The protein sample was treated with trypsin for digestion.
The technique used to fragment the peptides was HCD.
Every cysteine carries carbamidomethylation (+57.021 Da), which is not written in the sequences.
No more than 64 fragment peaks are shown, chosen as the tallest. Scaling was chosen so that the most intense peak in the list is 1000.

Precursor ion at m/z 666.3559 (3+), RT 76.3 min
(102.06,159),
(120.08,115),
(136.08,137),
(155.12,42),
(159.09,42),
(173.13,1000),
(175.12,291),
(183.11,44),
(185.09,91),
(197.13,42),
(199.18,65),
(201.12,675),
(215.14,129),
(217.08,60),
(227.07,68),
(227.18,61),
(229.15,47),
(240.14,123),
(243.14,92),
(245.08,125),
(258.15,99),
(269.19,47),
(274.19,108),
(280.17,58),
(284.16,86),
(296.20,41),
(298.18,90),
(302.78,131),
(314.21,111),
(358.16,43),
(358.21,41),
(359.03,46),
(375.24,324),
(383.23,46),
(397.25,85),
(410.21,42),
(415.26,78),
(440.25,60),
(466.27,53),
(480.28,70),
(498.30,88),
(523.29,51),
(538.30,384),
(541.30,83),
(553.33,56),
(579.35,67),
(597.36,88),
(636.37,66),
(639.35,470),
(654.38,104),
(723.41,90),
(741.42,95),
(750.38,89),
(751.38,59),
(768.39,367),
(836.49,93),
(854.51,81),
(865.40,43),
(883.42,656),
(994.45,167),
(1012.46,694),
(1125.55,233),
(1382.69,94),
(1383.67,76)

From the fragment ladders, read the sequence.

At charge 3+, a precursor m/z of 666.3559 gives a neutral mass of 1996.046 Da.

The y ladder begins at 19.018 (water plus a proton) and is read from the C-terminus:
y1 175.12: +156.10 = R
y2 274.19: +99.07 = V
y3 375.24: +101.05 = T
y4 538.30: +163.06 = Y
y5 639.35: +101.05 = T
y6 768.39: +129.04 = E
y7 883.42: +115.03 = D
y8 1012.46: +129.04 = E
y9 1125.55: +113.09 = L/I
y? 1382.69: +257.14 = a mass that would fit E + K, or R + T
Delta mass, final y ion to intact peptide (MH+): 614.36 = a stretch that the mass alone does not identify

Starting from a proton (1.007), the b series reads from the N-terminus:
b2 201.12: +200.11 = a mass that would fit L/I + S, or T + V
b3 314.21: +113.09 = L/I
b4 415.26: +101.05 = T

Between the cleavages of b 415.26 and y 1382.69, by the precursor mass: 200.11 = a mass that would fit L/I + S, or T + V

Putting the steps together: (200.11 Da)LT(200.11 Da)(257.14 Da)LEDETYTVR. This is not a full sequence. Mass does not tell L from I, so L stands for either.

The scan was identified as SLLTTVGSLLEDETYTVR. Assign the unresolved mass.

- SL: calculated 200.116, observed 200.11
- TV: calculated 200.116, observed 200.11
- GSL: calculated 257.138, observed 257.14
Total: 1996.036 Da calculated, 1996.046 Da from the precursor.

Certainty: very strong, 99%
Fragment assignments:
102.06 → E immonium
136.08 → Y immonium
173.13 → a2
175.12 → y1
183.11 → b2-H2O
197.13 → int. LT-H2O
199.18 → int. LL-CO
201.12 → b2
215.14 → int. LT
217.08 → int. ED-CO
227.07 → int. ED-H2O
227.18 → int. LL
240.14 → int. TVG-H2O
243.14 → int. LE
245.08 → int. ED
258.15 → int. TVG
274.19 → y2
296.20 → b3-H2O
314.21 → b3
358.16 → int. LED
358.21 → y3-NH3
375.24 → y3
397.25 → b4-H2O
415.26 → b4
498.30 → b5-H2O
538.30 → y4
597.36 → b6-H2O
639.35 → y5
654.38 → b7-H2O
741.42 → b8-H2O
750.38 → y6-H2O
768.39 → y6
854.51 → b9-H2O
865.40 → y7-H2O
883.42 → y7
994.45 → y8-H2O
1012.46 → y8
1125.55 → y9
1382.69 → y12